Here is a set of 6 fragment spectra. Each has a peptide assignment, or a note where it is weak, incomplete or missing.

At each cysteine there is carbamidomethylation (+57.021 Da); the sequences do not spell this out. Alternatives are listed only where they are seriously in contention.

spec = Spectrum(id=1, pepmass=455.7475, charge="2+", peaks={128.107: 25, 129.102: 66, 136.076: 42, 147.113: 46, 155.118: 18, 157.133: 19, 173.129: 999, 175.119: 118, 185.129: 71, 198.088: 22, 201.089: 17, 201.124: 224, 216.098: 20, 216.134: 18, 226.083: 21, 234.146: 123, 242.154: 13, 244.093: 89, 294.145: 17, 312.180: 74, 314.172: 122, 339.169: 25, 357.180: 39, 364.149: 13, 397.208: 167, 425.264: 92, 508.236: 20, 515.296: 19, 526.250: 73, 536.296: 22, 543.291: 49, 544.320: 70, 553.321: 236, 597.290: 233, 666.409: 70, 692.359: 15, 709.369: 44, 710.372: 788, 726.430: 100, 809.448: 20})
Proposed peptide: TVLAEYSK
Conf.: high
Error: -0.3 ppm
Bonds covered: 7 of 7
Organism: Trichoplusia ni
Explained peaks: 173.129 -> a2 | 710.372 -> y6 | 597.290 -> y5 | 201.124 -> b2 | 397.208 -> y3 | 234.146 -> y2 | 314.172 -> internal-LAE | 526.250 -> y4 | 185.129 -> internal-LA | 129.102 -> y1-H2O | 147.113 -> y1 | 136.076 -> imm. Y | 809.448 -> y7 | 508.236 -> y4-H2O | 157.133 -> internal-LA-CO | 216.134 -> y2-H2O | 201.089 -> internal-AE | 692.359 -> y6-H2O | 364.149 -> internal-AEY

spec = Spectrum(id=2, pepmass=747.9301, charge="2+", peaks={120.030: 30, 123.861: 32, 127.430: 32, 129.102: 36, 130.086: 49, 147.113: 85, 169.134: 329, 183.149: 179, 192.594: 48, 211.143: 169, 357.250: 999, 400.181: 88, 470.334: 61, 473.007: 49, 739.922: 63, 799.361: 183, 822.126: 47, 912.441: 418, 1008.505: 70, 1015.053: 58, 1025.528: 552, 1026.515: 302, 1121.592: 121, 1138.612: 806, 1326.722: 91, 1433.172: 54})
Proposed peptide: no confident match

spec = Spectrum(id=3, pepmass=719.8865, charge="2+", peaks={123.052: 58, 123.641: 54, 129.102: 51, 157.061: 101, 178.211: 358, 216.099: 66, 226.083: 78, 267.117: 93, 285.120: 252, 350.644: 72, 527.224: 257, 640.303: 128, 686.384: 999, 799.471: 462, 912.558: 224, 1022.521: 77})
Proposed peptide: unassigned

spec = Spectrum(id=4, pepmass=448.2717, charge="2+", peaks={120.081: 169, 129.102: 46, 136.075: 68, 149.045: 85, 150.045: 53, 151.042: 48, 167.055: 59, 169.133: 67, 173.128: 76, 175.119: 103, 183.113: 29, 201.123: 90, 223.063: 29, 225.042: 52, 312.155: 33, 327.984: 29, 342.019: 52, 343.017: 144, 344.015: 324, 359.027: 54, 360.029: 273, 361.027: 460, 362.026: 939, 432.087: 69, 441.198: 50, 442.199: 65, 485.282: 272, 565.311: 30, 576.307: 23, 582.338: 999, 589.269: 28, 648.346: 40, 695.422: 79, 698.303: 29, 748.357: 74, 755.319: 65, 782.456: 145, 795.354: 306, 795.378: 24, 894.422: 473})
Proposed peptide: LSLPPNVR
Conf.: fairly high
Error: +0.2 ppm
Bonds covered: 5 of 7
Explained peaks: 582.338 -> y5 | 485.282 -> y4 | 782.456 -> y7 | 175.119 -> y1 | 201.123 -> b2 | 695.422 -> y6 | 173.128 -> a2 | 565.311 -> y5-NH3 | 183.113 -> b2-H2O

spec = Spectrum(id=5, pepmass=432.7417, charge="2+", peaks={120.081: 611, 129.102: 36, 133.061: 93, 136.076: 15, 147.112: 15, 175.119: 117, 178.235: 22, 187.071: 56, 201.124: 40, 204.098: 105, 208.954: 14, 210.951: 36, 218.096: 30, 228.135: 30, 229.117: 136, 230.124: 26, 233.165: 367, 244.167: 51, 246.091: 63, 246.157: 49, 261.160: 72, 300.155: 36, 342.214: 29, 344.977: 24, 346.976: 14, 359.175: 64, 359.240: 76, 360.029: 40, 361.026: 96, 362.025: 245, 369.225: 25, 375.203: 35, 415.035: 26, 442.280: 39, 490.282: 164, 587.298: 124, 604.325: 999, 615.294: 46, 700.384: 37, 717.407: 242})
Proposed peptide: FLNMIAR
Conf.: high
Error: +0.1 ppm
Bonds covered: 6 of 6
Explained peaks: 604.325 -> y5 | 120.081 -> imm. F | 233.165 -> a2 | 717.407 -> y6 | 490.282 -> y4 | 587.298 -> y5-NH3 | 175.119 -> y1 | 359.240 -> y3 | 261.160 -> b2 | 359.175 -> internal-LNM | 246.091 -> internal-NM | 246.157 -> y2 | 700.384 -> y6-NH3 | 375.203 -> b3 | 218.096 -> internal-NM-CO | 228.135 -> internal-LN | 342.214 -> y3-NH3

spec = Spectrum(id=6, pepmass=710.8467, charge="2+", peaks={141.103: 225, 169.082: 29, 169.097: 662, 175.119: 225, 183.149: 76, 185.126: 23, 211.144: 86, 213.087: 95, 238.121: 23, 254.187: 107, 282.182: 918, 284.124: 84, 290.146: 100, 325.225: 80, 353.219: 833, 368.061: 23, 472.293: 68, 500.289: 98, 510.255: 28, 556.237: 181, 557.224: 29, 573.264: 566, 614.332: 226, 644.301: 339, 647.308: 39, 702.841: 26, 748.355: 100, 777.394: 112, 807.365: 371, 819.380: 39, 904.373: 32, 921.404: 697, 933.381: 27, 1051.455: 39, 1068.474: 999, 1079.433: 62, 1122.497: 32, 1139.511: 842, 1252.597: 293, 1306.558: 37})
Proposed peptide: no reliable match

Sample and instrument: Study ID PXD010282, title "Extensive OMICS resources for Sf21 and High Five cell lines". Species in the dataset: Spodoptera frugiperda and Trichoplusia ni. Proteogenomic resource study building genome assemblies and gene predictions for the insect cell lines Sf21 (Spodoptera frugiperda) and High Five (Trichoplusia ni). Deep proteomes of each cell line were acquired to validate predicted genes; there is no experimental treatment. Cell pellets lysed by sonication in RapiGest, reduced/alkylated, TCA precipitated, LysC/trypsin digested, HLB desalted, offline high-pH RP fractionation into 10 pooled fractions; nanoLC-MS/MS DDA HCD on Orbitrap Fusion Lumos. enzyme=trypsin. Multiply charged fragments may be listed at their singly charged m/z, since the data were charge-deconvoluted.